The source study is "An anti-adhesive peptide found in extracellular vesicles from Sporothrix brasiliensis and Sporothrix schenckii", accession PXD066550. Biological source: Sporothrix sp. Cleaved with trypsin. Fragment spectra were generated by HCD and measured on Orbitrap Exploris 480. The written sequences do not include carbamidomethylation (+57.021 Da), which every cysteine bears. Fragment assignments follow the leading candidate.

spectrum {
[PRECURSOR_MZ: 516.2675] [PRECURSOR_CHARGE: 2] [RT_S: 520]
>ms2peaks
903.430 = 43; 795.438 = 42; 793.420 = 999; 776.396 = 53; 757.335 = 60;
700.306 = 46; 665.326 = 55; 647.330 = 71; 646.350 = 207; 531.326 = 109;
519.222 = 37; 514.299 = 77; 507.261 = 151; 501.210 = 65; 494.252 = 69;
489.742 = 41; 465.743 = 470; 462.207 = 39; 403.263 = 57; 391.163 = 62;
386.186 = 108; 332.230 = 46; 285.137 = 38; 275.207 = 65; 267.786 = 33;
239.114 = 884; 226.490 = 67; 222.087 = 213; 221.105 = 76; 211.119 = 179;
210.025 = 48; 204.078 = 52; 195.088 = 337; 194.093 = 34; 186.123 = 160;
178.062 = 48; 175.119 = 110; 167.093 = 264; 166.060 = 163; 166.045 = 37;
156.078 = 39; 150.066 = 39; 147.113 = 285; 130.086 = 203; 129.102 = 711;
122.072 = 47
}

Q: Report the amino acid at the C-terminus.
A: The residue is lysine (K).

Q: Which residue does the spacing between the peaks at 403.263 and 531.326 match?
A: The interval measures 128.063 and matches glutamine (Q), residue mass 128.059.

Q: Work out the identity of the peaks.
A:
m/z 147.11: y1 +K
m/z 275.21: y2 +K
m/z 332.23: y3 +G
m/z 403.26: y4 +A
m/z 531.33: y5 +Q
m/z 646.35: y6 +D
m/z 793.42: y7 +F
m/z 465.74: y8++ +H
m/z 239.11: b2 +TH
m/z 386.19: b3 +F
m/z 501.21: b4 +D
m/z 700.31: b6 +QA
m/z 757.34: b7 +G
m/z 129.10: y1-H2O
m/z 130.09: y1-NH3
m/z 514.30: y5-NH3
m/z 776.40: y7-NH3
m/z 221.11: b2-H2O
m/z 211.12: a2
m/z 507.26: prec-H2O++
m/z 186.12: int(GK)
m/z 285.14: int(HF)
m/z 391.16: int(FDQ)

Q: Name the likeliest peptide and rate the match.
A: THFDQAGKK, probability 99%

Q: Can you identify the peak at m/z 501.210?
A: At m/z 501.210 the ion is b4, which denotes the first 4 residues (THFD), charge 1+.

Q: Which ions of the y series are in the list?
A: y1, y2, y3, y4, y5, y6, y7 and y8.

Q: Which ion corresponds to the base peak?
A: Ion y7 is the peak at m/z 793.420: the last 7 residues (FDQAGKK), charge 1+.

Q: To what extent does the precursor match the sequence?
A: The expected m/z is 516.2671, making the error +0.8 ppm.